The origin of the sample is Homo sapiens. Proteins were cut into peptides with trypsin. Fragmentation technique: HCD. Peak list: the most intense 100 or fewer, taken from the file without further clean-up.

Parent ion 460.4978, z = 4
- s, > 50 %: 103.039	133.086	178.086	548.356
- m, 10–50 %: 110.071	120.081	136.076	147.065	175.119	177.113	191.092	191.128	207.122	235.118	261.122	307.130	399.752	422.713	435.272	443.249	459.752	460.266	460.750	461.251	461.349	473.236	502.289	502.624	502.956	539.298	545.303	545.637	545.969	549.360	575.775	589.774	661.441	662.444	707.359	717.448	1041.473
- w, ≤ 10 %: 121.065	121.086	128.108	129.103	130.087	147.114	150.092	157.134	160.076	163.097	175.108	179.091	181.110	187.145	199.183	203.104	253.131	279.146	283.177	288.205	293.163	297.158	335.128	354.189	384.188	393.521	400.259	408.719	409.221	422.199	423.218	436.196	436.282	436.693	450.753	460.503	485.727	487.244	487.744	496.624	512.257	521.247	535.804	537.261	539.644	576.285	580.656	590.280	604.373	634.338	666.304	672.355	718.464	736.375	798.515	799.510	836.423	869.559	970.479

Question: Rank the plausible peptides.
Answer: (ac)-YEGGREHVAHLLFLR, probability 99%

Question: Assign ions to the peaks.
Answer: immonium H at 110.071; immonium F at 120.081; immonium Y at 136.076; y1+ at 175.119; a1+ at 178.086; a1+ isotope at 179.091; y2+ at 288.205; a2+ at 307.130; b2+ at 335.128; b10+++ at 393.521; y6++ at 399.752; y3+ at 435.272; b7++ at 436.196; b8++ at 485.727; y13+++ at 502.289; y13+++ isotope at 502.624; y13+++ 2nd isotope at 502.956; b9++ at 521.247; y14+++ at 545.303; y14+++ isotope at 545.637; y14+++ 2nd isotope at 545.969; y4+ at 548.356; y4+ isotope at 549.360; b10++ at 589.774; b10++ isotope at 590.280; y5+ at 661.441; y5+ isotope at 662.444; y6+ at 798.515; b9+ at 1041.473

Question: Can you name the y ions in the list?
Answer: y1, y2, y3, y4, y5, y6, y13 and y14.

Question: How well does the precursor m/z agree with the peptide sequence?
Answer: +1.8 ppm, based on a calculated m/z of 460.4970.